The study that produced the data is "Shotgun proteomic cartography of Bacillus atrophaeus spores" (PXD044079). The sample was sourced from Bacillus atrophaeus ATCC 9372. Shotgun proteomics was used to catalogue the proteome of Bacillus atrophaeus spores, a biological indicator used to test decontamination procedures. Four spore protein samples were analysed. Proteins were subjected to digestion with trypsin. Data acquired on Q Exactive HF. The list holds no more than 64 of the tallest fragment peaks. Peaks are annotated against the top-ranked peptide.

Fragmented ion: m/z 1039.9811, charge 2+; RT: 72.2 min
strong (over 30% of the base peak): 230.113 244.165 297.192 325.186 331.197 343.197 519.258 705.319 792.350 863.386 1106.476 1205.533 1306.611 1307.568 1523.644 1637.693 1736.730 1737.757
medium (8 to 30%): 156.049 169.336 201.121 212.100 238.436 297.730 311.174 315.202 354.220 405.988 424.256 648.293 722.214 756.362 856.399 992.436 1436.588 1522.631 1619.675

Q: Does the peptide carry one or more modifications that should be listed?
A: Nope.

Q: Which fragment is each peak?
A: {"y2 +PK": 244.165, "y3 +S": 331.197, "y5 +GM": 519.258, "y6 +E": 648.293, "y7 +G": 705.319, "y8 +S": 792.350, "y9 +A": 863.386, "y10 +E": 992.436, "y11 +N": 1106.476, "y12 +V": 1205.533, "y13 +T": 1306.611, "y16 +DSE": 1637.693, "y17 +V": 1736.730, "b3 +AAS": 230.113, "b4 +I": 343.197, "y16-H2O": 1619.675, "b3-H2O": 212.100, "b4-H2O": 325.186, "b5-H2O": 424.256, "b9-H2O": 856.399, "a4": 315.202, "int. SI": 201.121}

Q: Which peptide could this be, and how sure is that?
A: AASIVDSETVNEASGEGMSPK (99%)

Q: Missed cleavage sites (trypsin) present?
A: No, none.

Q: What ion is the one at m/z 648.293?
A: m/z 648.293 is identified as y6, representing the last 6 residues (EGMSPK), charge 1+.

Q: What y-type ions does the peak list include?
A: y2, y3, y5, y6, y7, y8, y9, y10, y11, y12, y13, y16 and y17.